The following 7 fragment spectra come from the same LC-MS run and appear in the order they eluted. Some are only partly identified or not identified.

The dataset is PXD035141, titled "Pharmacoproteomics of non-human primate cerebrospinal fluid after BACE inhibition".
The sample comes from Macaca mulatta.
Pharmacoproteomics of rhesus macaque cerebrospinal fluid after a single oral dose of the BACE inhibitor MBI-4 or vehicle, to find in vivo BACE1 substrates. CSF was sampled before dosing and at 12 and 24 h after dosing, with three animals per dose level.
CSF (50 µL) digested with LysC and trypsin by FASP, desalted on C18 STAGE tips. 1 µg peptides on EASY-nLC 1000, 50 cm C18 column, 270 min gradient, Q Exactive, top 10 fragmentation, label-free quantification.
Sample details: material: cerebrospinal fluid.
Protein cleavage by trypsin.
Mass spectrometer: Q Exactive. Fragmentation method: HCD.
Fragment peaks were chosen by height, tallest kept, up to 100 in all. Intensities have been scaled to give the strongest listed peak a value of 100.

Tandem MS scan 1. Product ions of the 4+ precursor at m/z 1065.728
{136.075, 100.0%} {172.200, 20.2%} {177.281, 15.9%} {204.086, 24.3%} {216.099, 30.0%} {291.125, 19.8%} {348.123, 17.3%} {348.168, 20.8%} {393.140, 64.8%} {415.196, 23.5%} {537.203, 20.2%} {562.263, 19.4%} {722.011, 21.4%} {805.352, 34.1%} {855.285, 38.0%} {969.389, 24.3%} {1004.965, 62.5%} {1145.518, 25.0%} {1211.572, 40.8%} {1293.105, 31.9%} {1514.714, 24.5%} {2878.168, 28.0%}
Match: TNTFRPTMPEEVTRPSYP(ox)GIMYLQSDFDLGC(cam)TC(cam)DDK isolated at M+2
Match confidence: 25%
Alternatives: TNTFRPTM(ox)PEEVTRPSYPGIMYLQSDFDLGC(cam)TC(cam)DDK isolated at M+2, probability 20%; TNTFRPTMPEEVTRPSYPGIM(ox)YLQSDFDLGC(cam)TC(cam)DDK isolated at M+2, probability 10%; anything else, probability 45%
Fragment ions, assuming the first: 136.075 = immonium Y, 1211.572 = b21^2, 855.285 = y7, 1293.105 = b22^2, 216.099 = b2, 1514.714 = b26^2, 537.203 = y4

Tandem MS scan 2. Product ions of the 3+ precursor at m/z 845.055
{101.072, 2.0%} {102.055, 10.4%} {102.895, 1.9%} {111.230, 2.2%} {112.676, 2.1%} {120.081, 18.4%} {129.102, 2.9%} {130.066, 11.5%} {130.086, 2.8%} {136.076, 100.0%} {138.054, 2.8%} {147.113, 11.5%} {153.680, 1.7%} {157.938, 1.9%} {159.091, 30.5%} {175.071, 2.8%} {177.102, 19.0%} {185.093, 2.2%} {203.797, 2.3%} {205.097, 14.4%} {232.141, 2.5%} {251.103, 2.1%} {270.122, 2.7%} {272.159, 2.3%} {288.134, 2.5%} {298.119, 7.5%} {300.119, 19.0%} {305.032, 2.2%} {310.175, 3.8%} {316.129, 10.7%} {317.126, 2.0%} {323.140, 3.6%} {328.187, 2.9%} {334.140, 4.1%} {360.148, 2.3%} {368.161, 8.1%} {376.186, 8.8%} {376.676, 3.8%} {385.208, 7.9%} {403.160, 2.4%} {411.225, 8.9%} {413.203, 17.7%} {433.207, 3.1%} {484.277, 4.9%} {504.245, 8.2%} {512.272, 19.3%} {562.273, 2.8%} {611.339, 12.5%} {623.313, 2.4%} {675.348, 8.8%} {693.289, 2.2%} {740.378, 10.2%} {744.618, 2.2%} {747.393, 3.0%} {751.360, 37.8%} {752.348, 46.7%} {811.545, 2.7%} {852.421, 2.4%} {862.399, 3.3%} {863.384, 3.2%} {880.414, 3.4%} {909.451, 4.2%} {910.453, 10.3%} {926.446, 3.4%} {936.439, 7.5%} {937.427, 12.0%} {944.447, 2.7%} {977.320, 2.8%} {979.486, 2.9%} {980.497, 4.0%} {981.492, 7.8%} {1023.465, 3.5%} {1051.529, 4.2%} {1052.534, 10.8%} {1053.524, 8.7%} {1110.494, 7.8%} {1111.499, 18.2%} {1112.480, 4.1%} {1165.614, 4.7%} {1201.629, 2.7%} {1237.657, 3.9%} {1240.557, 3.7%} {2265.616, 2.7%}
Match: no reliable match

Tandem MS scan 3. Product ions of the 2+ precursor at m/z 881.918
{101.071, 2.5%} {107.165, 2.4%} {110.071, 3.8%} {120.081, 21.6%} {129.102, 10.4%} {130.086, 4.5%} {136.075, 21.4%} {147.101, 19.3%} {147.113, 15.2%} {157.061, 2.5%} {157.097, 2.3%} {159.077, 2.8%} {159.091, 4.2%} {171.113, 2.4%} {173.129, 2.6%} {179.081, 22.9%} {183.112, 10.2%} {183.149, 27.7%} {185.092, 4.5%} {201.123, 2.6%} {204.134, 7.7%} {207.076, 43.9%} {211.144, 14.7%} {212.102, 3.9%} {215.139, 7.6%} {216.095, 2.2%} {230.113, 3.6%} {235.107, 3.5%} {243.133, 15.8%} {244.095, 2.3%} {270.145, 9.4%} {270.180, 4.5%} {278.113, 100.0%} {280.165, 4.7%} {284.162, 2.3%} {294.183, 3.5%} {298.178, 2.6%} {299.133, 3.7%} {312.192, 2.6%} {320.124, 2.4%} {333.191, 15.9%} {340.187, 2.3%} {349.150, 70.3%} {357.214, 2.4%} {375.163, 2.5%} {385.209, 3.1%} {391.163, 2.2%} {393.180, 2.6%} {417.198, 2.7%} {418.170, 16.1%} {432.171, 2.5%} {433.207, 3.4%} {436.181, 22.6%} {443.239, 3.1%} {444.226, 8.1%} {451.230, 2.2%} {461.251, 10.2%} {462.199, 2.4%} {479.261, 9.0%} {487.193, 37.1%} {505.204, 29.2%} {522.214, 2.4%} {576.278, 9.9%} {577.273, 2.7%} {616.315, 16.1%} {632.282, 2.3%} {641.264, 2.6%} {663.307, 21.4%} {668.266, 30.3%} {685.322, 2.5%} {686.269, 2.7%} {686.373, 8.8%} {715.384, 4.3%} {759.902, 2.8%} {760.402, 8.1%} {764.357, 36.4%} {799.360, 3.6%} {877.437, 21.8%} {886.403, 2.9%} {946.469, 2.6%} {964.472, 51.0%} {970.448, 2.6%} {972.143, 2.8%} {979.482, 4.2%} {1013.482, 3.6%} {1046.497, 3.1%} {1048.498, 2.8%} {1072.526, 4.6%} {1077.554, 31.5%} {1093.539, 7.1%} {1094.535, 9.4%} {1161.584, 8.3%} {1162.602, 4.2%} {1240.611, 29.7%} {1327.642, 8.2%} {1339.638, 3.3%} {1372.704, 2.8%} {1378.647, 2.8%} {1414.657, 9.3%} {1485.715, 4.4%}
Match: (carb)-YAASSYLSLTSDQWK
Match confidence: 90%
Alternatives: none close
Fragment ions: 278.113 = b2, 349.150 = b3, 964.472 = y8, 207.076 = b1, 764.357 = y6, 1077.554 = y9, 668.266 = b6-H2O, 1240.611 = y10, 505.204 = b5-H2O, 179.081 = a1, 436.181 = b4, 877.437 = y7, 663.307 = y5, 136.075 = immonium Y, 418.170 = b4-H2O, 333.191 = y2, 147.113 = y1, 129.102 = y1-H2O, 183.112 = LS-H2O internal, 461.251 = y3, 576.278 = y4, 1327.642 = y11, 444.226 = y3-NH3, 215.139 = LT internal, 130.086 = y1-NH3, 1485.715 = y13, 159.091 = immonium W, 212.102 = AAS-H2O internal, 799.360 = b7, 230.113 = AAS internal, 443.239 = y3-H2O, 886.403 = b8, 159.077 = AS internal, 686.269 = b6, 417.198 = LTSD internal, 946.469 = y8-H2O, 173.129 = LS-CO internal, 201.123 = LS internal, 432.171 = TSDQ internal, 101.071 = immonium Q

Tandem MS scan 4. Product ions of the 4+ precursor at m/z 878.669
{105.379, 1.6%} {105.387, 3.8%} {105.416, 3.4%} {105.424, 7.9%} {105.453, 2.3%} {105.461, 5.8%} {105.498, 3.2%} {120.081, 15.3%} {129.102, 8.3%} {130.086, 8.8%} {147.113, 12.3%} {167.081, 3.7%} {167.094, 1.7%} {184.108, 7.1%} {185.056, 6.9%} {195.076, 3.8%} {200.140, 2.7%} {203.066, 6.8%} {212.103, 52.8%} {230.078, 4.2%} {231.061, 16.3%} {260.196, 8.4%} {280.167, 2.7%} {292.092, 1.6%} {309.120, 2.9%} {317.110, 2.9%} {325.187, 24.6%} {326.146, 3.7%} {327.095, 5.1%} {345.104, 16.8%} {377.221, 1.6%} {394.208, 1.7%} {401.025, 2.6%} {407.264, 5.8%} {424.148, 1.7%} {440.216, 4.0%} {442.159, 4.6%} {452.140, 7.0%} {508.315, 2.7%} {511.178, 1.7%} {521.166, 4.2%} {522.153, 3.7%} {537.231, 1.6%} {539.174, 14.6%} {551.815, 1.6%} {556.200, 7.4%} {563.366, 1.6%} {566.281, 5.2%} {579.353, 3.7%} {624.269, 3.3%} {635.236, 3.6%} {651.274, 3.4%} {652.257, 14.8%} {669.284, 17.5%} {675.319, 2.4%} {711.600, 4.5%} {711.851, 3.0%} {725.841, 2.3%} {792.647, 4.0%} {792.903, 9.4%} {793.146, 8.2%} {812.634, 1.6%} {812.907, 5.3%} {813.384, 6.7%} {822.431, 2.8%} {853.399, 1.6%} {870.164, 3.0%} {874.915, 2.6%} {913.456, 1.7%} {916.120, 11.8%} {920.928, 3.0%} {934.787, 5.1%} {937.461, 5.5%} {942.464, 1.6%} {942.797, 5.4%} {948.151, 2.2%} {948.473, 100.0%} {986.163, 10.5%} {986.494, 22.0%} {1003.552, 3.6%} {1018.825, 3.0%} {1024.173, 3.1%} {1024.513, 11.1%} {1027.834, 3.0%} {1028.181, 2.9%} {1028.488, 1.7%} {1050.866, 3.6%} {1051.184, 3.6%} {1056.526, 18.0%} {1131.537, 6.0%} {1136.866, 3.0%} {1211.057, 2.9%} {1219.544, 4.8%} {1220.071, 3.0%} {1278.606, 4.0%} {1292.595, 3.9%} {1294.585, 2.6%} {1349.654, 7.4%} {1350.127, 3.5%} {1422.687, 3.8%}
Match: DDNPNLPPLVRPEVDVMC(cam)TAFH(cam)DNEATFLK
Match confidence: 90%
Alternatives: none close
Fragment ions: 948.473 = y24^3, 212.103 = NP internal, 325.187 = PNL internal, 986.494 = y25^3 M+1, 1056.526 = y27^3, 669.284 = b6, 345.104 = b3, 231.061 = b2, 120.081 = immonium F, 652.257 = b6-NH3, 539.174 = b5-NH3, 147.113 = y1, 916.120 = y23^3, 986.163 = y25^3, 792.903 = y27^4 M+1, 130.086 = y1-NH3, 260.196 = y2, 129.102 = y1-H2O, 556.200 = b5, 1349.654 = y11, 184.108 = NP-CO internal, 203.066 = a2, 1131.537 = y9, 407.264 = y3, 937.461 = y8, 566.281 = y9^2, 327.095 = b3-H2O, 442.159 = b4, 230.078 = DN internal, 1278.606 = y10, 792.647 = y27^4, 579.353 = y5, 326.146 = NPN internal, 651.274 = b6-H2O, 1024.173 = y26^3, 920.928 = y15^2, 317.110 = a3, 822.431 = y7, 508.315 = y4, 675.319 = y11^2, 725.841 = y12^2, 424.148 = b4-H2O, 563.366 = PPLVR internal, 942.464 = b17-H2O^2

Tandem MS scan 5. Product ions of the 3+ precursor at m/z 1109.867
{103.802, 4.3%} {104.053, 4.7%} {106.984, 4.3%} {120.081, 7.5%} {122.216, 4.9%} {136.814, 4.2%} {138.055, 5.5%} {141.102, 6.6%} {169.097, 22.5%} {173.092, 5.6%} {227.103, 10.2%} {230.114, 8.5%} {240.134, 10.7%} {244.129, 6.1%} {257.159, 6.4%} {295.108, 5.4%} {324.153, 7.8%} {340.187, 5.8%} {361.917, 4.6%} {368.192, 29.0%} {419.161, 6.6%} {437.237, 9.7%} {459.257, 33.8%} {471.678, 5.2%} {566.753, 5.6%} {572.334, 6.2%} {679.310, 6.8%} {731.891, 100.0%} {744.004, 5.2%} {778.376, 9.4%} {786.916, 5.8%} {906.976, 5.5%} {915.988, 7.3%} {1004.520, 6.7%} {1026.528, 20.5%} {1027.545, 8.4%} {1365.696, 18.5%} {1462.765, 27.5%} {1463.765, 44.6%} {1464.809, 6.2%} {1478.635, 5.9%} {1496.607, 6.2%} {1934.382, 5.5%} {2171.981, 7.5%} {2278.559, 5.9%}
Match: TAMDIFVC(cam)TYFM(ox)PAAQPPELPEVELPTNK isolated at M+2
Match confidence: 85%
Alternatives: anything else, probability 15%
Fragment ions: 731.891 = y13^2, 1463.765 = y13 M+1, 459.257 = y4, 368.192 = PAAQ internal, 1462.765 = y13, 169.097 = PA internal, 1026.528 = y9, 240.134 = PAA internal, 227.103 = PE internal, 437.237 = PPEL internal, 778.376 = b7, 324.153 = PPE internal, 120.081 = immonium F, 679.310 = b6, 419.161 = b4, 141.102 = PA-CO internal, 572.334 = y5, 1496.607 = b12, 244.129 = y2-NH3, 1478.635 = b12-H2O, 340.187 = PEL internal, 786.916 = y14-H2O^2, 173.092 = b2, 906.976 = y17-NH3^2, 295.108 = FM(ox) internal, 104.053 = immonium M

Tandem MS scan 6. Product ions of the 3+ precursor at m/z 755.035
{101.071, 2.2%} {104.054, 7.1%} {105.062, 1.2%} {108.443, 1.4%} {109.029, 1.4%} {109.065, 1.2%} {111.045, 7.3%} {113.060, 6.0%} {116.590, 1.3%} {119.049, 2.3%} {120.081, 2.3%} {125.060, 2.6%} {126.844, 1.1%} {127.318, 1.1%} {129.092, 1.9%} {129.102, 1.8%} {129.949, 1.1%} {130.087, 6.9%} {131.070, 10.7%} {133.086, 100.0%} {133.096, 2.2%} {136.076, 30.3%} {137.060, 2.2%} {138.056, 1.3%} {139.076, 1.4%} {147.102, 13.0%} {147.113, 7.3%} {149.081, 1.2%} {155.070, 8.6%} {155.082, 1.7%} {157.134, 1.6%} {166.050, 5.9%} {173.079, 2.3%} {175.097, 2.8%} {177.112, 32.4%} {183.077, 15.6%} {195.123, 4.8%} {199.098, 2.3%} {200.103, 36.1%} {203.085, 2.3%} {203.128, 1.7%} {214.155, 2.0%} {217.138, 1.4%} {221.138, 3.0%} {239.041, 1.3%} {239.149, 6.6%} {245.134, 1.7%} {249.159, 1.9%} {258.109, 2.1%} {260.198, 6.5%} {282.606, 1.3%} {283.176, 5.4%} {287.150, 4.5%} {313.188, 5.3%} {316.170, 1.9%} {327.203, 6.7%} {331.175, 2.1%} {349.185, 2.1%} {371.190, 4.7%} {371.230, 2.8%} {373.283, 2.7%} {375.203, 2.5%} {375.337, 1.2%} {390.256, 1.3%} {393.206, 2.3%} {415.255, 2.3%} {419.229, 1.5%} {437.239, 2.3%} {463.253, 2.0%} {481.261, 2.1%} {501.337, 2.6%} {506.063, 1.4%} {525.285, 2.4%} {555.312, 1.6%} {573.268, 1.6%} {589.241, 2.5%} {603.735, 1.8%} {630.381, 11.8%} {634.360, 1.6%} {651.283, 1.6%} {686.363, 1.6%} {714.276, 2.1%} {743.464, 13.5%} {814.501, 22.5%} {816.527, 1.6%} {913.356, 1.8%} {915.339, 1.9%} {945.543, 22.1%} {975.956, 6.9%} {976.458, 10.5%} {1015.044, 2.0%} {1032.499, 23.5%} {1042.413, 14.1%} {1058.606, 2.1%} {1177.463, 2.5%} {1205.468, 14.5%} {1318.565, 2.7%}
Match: AQLSNDFDEYIMAIEQIIK and a sodium ion in place of a proton (+21.982 Da), position not fixed by the fragments
Match confidence: 90%
Alternatives: none close
Fragment ions: 200.103 = b2, 136.076 = immonium Y, 1032.499 = y17^2, 814.501 = y7, 945.543 = y8, 183.077 = b2-NH3, 1205.468 = b10, 1042.413 = b9, 743.464 = y6, 630.381 = y5, 976.458 = y16^2 M+1, 147.113 = y1, 104.054 = immonium M, 130.087 = y1-NH3, 975.956 = y16^2, 260.198 = y2, 313.188 = b3, 371.190 = IEQ internal, 373.283 = y3, 1318.565 = b11, 501.337 = y4, 120.081 = immonium F, 203.085 = MA internal, 101.071 = immonium Q, 258.109 = EQ internal, 316.170 = IMA internal, 913.356 = b8, 129.102 = y1-H2O, 651.283 = b6

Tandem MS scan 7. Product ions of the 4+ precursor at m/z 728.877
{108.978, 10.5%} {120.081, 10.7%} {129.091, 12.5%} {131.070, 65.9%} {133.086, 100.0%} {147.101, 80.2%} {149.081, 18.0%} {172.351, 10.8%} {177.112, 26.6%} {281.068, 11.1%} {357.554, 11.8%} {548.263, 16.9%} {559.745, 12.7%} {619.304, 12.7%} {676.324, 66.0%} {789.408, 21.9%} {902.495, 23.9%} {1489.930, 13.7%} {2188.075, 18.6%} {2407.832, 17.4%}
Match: AETN(deam)MAFSPFSIASLLTQVLLGAGENTK isolated at M+1
Match confidence: 30%
Alternatives: AETNMAFSPFSIASLLTQVLLGAGENTK isolated at M+2, probability 20%; AETNMAFSPFSIASLLTQ(deam)VLLGAGENTK isolated at M+1, probability 10%; anything else, probability 40%
Fragment ions, assuming the first: 676.324 = y7, 902.495 = y9, 789.408 = y8, 548.263 = y5, 619.304 = y6, 120.081 = immonium F